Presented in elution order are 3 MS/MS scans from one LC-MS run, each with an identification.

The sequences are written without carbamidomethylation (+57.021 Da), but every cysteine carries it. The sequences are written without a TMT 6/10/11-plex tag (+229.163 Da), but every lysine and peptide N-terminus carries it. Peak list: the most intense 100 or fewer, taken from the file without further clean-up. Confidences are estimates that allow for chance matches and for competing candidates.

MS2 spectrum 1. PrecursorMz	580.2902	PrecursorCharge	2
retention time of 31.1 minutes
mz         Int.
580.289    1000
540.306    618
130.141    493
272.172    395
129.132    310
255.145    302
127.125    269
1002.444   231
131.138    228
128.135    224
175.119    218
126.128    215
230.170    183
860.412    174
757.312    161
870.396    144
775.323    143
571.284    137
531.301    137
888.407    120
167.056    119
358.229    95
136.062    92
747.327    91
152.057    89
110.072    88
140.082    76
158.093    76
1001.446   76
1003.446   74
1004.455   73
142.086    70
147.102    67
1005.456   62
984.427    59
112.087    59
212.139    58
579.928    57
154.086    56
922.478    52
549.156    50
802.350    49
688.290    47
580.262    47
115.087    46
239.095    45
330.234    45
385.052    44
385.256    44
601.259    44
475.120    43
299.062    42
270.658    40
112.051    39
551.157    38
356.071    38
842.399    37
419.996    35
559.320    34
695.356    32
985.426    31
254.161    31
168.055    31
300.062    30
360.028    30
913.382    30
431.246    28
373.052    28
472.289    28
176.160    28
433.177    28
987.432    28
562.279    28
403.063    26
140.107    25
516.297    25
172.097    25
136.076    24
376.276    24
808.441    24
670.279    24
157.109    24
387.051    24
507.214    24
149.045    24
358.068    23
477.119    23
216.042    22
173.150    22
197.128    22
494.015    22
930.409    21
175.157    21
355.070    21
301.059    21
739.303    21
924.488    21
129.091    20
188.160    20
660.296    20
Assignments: y1 +R = 175.119; y2 +P = 272.172; y3 +L = 385.256; y4 +S = 472.289; y5 +S = 559.320; y6 +Y(+79.97) = 802.350; b1 +Q = 358.229; b2 +Y(+79.97) = 601.259; b3 +S = 688.290; b4 +S = 775.323; b5 +L = 888.407; y1-H2O = 157.109; y1-NH3 = 158.093; y2-H2O = 254.161; y2-NH3 = 255.145; b3-H2O = 670.279; b4-H2O = 757.312; b5-H2O = 870.396; a1 = 330.234; a3 = 660.296; a4 = 747.327; a5 = 860.412; prec-H3PO4^2+ = 531.301; prec-H2O^2+ = 571.284; prec^2+ = 580.289; imm R-NH3 = 112.087; imm Y = 136.076; imm Y(ph) = 216.042; intact tag = 230.170; tag reporter = 126.128; tag reporter = 127.125; tag reporter = 128.135; tag reporter = 129.132; tag reporter = 130.141; tag reporter = 131.138
Peptide call: QY(+79.97)SSLPR
How sure: almost certain, 99%
Other candidates: none in contention

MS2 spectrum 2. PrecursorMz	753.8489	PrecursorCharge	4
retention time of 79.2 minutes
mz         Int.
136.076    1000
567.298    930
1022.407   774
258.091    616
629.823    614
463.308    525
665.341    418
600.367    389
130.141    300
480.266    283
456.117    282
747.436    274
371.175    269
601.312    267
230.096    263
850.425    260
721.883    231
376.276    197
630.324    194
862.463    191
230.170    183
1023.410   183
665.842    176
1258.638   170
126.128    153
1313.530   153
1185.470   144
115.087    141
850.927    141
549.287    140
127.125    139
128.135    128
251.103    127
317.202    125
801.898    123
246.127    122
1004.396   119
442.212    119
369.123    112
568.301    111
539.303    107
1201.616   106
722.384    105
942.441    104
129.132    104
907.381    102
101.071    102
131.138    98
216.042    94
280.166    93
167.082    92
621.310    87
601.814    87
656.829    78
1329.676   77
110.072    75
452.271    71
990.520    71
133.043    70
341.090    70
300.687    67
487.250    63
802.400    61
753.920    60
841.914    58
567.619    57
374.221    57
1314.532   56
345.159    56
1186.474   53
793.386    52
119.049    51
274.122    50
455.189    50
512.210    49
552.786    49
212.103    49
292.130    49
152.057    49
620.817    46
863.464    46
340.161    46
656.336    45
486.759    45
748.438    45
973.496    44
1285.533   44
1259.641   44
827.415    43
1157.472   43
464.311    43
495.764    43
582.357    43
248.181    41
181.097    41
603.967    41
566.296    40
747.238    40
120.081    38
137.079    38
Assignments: y1 +K = 376.276; y2 +S = 463.308; y3 +H = 600.367; y3^2+ = 300.687; y4 +F = 747.436; y4^2+ = 374.221; y5 +D = 862.463; y6 +Q = 990.520; y6^2+ = 495.764; y7^2+ +N = 552.786; y8 +P = 1201.616; y8^2+ = 601.312; y9 +G = 1258.638; y9^2+ = 629.823; y10 +A = 1329.676; y10^2+ = 665.341; y11^2+ +L = 721.883; y12^2+ +C = 801.898; y13^2+ +P = 850.425; b1 +S = 317.202; b2 +Y = 480.266; b3 +S = 567.298; b5 +PY(+79.97) = 907.381; b6 +D = 1022.407; b7 +Y = 1185.470; b8 +Q = 1313.530; y3-H2O = 582.357; y6-NH3 = 973.496; y6-H2O^2+ = 486.759; y6-NH3^2+ = 487.250; y9-H2O^2+ = 620.817; y9-NH3^2+ = 621.310; y10-H2O^2+ = 656.336; y10-NH3^2+ = 656.829; y12-NH3^2+ = 793.386; y13-NH3^2+ = 841.914; b3-H2O = 549.287; b6-H2O = 1004.396; a2 = 452.271; a3 = 539.303; a7 = 1157.472; a8 = 1285.533; int(PN) = 212.103; int(PC-CO) = 230.096; int(CL-CO) = 246.127; int(YS) = 251.103; int(PC) = 258.091; int(CL) = 274.122; int(YQ) = 292.130; int(PNQ) = 340.161; int(PY(+79.97)) = 341.090; int(CLA) = 345.159; int(PCL) = 371.175; int(PCLA) = 442.212; int(PNQD) = 455.189; int(PY(+79.97)D) = 456.117; int(PY(+79.97)DYQ) = 747.238; imm Q = 101.071; imm H = 110.072; imm F = 120.081; imm C(cam) = 133.043; imm Y = 136.076; imm Y(ph) = 216.042; intact tag = 230.170; tag reporter = 126.128; tag reporter = 127.125; tag reporter = 128.135; tag reporter = 129.132; tag reporter = 130.141; tag reporter = 131.138; imm Y isotope = 137.079; y2 isotope = 464.311; b3 isotope = 568.301; y8^2+ isotope = 601.814; y9^2+ isotope = 630.324; y10^2+ isotope = 665.842; y11^2+ isotope = 722.384; y4 isotope = 748.438; y12^2+ isotope = 802.400; y13^2+ isotope = 850.927; y5 isotope = 863.464; b6 isotope = 1023.410; b7 isotope = 1186.474; y9 isotope = 1259.641; b8 isotope = 1314.532
Peptide call: SYSPY(+79.97)DYQPCLAGPNQDFHSK
How sure: highly likely, 90%
Other candidates: SYSPYDY(+79.97)QPCLAGPNQDFHSK, less likely, 5%

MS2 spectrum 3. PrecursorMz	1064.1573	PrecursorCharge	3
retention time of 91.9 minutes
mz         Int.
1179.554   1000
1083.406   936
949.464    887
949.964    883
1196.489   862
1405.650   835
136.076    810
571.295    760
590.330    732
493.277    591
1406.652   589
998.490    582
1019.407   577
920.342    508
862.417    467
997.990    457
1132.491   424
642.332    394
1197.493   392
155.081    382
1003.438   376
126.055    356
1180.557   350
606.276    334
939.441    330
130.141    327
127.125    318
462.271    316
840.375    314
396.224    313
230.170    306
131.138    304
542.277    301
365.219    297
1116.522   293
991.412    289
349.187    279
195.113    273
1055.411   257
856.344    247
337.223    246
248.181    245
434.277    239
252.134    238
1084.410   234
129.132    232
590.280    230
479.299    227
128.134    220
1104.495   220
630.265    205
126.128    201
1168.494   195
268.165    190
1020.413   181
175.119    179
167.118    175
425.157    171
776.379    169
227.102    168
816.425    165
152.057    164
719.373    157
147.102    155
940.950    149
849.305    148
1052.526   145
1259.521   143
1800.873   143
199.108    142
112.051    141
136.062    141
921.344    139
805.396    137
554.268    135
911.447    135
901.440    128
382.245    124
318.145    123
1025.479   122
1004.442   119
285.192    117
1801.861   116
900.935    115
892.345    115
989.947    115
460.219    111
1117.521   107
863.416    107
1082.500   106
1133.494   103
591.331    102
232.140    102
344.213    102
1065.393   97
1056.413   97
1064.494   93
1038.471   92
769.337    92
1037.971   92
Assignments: y1 +R = 175.119; y2 +G = 232.140; y5 +PNQ = 571.295; y6 +A = 642.332; y7 +Y = 805.396; y8 +G = 862.417; y9 +Y = 1025.479; y10 +G = 1082.500; y11 +P = 1179.554; y11^2+ = 590.280; y13 +PE = 1405.650; y17 = 1800.873; y17^2+ = 900.935; y18^2+ +P = 949.464; y19^2+ +P = 997.990; b2 +GG = 344.213; b4 +M(+15.99)D = 606.276; b5 +Y(+79.97) = 849.305; b6 +A = 920.342; b7 +Y = 1083.406; b8 +I = 1196.489; y5-NH3 = 554.268; y18-NH3^2+ = 940.950; b4-CH4SO = 542.277; b6-CH4SO = 856.344; b7-CH4SO = 1019.407; b8-CH4SO = 1132.491; a6 = 892.345; a7 = 1055.411; a8 = 1168.494; int(PG) = 155.081; int(PP-CO) = 167.118; int(PP) = 195.113; int(PE-CO) = 199.108; int(PE) = 227.102; int(PPG) = 252.134; int(PGL) = 268.165; int(PGY) = 318.145; int(PPPG) = 349.187; int(PPGL) = 365.219; int(PGLQ) = 396.224; int(PPPGL) = 462.271; int(PPGLQ) = 493.277; int(PPPGLQ) = 590.330; imm Y = 136.076; intact tag = 230.170; tag reporter = 126.128; tag reporter = 127.125; tag reporter = 128.134; tag reporter = 129.132; tag reporter = 130.141; tag reporter = 131.138; int(PPPGLQ) isotope = 591.331; y8 isotope = 863.416; y17^2+ isotope = 901.440; b6 isotope = 921.344; y18^2+ isotope = 949.964; y19^2+ isotope = 998.490; b7-CH4SO isotope = 1020.413; a7 isotope = 1056.413; b7 isotope = 1084.410; b8-CH4SO isotope = 1133.494; y11 isotope = 1180.557; b8 isotope = 1197.493; y13 isotope = 1406.652
Peptide call: GGM(+15.99)DY(+79.97)AYIPPPGLQPEPGYGYAPNQGR
How sure: almost certain, 99%
Other candidates: none in contention

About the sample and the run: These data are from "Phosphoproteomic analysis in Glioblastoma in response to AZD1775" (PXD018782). The biological source of the sample is Homo sapiens. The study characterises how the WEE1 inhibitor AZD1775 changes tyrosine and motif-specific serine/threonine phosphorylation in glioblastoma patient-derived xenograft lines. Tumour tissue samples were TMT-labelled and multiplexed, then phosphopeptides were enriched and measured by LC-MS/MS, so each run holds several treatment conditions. Experimental condition: strain: patient-derived xenograft line GBM22; material: glioblastoma xenograft tumour tissue; health: glioblastoma; method: TMT6plex labelling. Cleaved with trypsin. Tandem mass spectra were obtained by HCD.